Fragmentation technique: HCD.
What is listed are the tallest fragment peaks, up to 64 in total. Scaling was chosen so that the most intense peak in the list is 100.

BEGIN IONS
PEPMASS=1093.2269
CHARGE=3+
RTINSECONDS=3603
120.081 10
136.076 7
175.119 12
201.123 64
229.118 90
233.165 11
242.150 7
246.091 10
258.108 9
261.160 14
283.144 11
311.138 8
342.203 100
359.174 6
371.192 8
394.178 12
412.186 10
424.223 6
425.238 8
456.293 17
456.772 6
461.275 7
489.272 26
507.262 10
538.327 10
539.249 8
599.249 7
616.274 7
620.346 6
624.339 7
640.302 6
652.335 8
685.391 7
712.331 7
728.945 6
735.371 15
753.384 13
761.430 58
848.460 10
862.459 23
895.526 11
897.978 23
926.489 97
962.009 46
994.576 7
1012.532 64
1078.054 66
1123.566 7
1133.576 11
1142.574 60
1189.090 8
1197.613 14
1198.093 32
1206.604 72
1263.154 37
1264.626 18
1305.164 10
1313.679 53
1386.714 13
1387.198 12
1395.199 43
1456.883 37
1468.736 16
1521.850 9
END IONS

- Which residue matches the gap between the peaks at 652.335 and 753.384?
  Measured gap 101.049 versus residue mass 101.048: a match to threonine (T).

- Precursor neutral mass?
  3276.659 Da, where the mass equals 3 times (m/z − 1.00728).

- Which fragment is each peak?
  imm. F 120.081
imm. Y 136.076
y1 175.119
a2 201.123
b2 229.118
int. LF-CO 233.165
int. LQ 242.150
int. QE 258.108
int. LF 261.160
int. FY-CO 283.144
int. FY 311.138
b3 342.203
int. LQE 371.192
int. FYT-H2O 394.178
int. FYT 412.186
int. LFY 424.223
y4 456.293
y8++ 456.772
a4 461.275
b4 489.272
a5 624.339
b5 652.335
b6-H2O 735.371
b6 753.384
y13++ 761.430
b7-H2O 848.460
y15++ 862.459
y16++ 897.978
y17++ 926.489
y18++ 962.009
y9-NH3 994.576
y19++ 1012.532
y20++ 1078.054
b9 1123.566
y21-H2O++ 1133.576
y21++ 1142.574
y22-NH3++ 1198.093
y22++ 1206.604
y23++ 1263.154
y24-NH3++ 1305.164
y24++ 1313.679
y25++ 1395.199
y26++ 1468.736
y13 1521.850

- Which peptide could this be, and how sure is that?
  DILFYTLQEMTAGASDYFSLVSVNRPALR [high]

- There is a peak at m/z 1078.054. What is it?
  The peak at m/z 1078.054 is the ion y20++, which here means the last 20 residues (MTAGASDYFSLVSVNRPALR), charge 2+.

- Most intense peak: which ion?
  Identity of m/z 342.203: b3 - the first 3 residues (DIL), charge 1+.

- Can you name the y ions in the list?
  y1, y4, y8, y13, y15, y16, y17, y18, y19, y20, y21, y22, y23, y24, y25 and y26.

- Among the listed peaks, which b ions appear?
  b2, b3, b4, b5, b6 and b9.